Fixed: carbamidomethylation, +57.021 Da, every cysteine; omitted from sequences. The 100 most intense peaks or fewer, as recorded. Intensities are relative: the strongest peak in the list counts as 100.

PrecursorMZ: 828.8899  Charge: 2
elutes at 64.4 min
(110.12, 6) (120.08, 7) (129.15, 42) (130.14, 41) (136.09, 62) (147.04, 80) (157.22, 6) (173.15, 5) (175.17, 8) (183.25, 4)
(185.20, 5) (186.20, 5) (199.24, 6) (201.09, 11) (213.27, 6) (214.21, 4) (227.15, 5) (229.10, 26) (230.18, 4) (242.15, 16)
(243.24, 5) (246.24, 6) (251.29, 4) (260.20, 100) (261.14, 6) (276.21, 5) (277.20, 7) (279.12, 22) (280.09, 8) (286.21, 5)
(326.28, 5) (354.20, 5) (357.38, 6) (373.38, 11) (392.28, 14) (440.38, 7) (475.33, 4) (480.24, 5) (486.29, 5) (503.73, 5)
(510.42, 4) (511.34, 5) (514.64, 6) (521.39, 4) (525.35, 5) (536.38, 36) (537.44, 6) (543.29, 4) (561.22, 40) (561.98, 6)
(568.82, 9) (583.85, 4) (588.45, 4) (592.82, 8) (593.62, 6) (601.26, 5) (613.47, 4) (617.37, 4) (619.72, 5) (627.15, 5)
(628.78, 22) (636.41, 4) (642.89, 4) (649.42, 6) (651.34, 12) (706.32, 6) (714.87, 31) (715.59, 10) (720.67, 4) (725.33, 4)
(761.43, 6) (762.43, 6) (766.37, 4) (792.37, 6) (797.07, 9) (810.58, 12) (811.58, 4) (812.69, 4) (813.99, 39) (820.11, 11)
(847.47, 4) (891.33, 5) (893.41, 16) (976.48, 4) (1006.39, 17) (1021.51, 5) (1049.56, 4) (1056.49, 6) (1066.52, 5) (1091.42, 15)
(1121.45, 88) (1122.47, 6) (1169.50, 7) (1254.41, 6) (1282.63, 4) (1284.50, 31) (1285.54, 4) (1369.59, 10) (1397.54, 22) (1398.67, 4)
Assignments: 129.15 y_1-18, 136.09 immonium Y, 147.04 y_1, 201.09 a_2, 229.10 b_2, 242.15 y_2-18, 260.20 y_2, 373.38 y_3, 392.28 b_3, 511.34 y_8(2+), 536.38 y_4, 537.44 y_4 isotope, 561.22 b_9(2+), 568.82 y_9(2+), 651.34 y_5, 714.87 y_11(2+), 766.37 y_6, 792.37 b_6, 820.11 precursor-18(2+), 847.47 y_7-18, 891.33 b_7, 1006.39 b_8, 1021.51 y_8, 1121.45 b_9, 1122.47 b_9 isotope, 1284.50 b_10, 1285.54 b_10 isotope, 1369.59 a_11, 1397.54 b_11, 1398.67 b_11 isotope
Proposed peptide: (+26)-SDYEDRVDDYIIK, strong, 85%
Monoisotopic mass: 1655.7679 Da
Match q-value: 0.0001
Precursor neutral mass: 1655.765 Da

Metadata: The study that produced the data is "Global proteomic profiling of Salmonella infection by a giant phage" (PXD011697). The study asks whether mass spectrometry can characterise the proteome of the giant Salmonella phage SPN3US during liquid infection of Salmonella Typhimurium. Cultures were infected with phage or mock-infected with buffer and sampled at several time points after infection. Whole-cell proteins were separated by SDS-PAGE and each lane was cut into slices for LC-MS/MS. Sample conditions: organism: Salmonella enterica serovar Typhimurium; material: cells; medium: M9CA medium with glucose. The protease used was trypsin. The data come from Orbitrap Fusion Lumos. MS2 resolution: low (0.5 m/z tolerance).